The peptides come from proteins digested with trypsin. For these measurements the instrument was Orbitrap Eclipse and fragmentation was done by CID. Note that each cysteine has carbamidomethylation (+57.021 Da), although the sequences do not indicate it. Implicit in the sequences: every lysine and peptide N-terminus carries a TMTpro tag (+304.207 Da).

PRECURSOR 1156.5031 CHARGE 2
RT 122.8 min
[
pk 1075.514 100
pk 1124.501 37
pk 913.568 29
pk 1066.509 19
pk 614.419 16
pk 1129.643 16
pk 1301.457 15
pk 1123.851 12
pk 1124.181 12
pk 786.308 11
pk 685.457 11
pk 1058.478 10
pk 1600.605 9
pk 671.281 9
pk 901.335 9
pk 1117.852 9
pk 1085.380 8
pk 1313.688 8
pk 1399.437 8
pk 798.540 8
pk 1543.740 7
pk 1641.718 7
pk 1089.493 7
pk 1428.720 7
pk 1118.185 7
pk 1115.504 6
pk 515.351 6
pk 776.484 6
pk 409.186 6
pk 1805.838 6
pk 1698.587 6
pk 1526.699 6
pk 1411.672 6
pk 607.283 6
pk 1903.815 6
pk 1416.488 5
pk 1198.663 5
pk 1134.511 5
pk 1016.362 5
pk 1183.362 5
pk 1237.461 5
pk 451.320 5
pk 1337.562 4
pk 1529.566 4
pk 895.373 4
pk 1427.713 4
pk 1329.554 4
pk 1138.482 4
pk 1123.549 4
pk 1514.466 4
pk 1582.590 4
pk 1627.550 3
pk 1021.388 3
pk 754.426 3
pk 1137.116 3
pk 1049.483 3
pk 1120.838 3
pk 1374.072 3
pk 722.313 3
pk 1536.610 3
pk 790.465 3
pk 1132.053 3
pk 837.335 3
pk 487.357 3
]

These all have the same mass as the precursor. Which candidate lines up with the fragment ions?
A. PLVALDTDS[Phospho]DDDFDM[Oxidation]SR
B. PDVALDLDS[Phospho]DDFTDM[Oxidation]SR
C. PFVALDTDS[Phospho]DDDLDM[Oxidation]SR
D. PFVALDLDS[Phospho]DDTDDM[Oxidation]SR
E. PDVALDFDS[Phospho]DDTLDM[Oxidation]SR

A

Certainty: almost certain
Identified fragments: y3 (409.186), a2 (487.357), b2 (515.351), y5-CH4SO (607.283), b3 (614.419), y5 (671.281), b4 (685.457), y6-CH4SO (722.313), y6 (786.308), b5 (798.540), y7-CH4SO (837.335), y7 (901.335), b6 (913.568), y8 (1016.362), y9-H3PO4 (1085.380), p-CH4SO++ (1124.501), b8 (1129.643), y9 (1183.362), b9-H3PO4 (1198.663), y11-H3PO4 (1301.457), b10-H3PO4 (1313.688), y11 (1399.437), b10 (1411.672), y12-H3PO4 (1416.488), b11-H3PO4 (1428.720), y12 (1514.466), b11 (1526.699), y13-H3PO4 (1529.566), b12-H3PO4 (1543.740), y14-H3PO4 (1600.605), y13 (1627.550), b12 (1641.718), y14 (1698.587), b14-H3PO4 (1805.838), b14 (1903.815)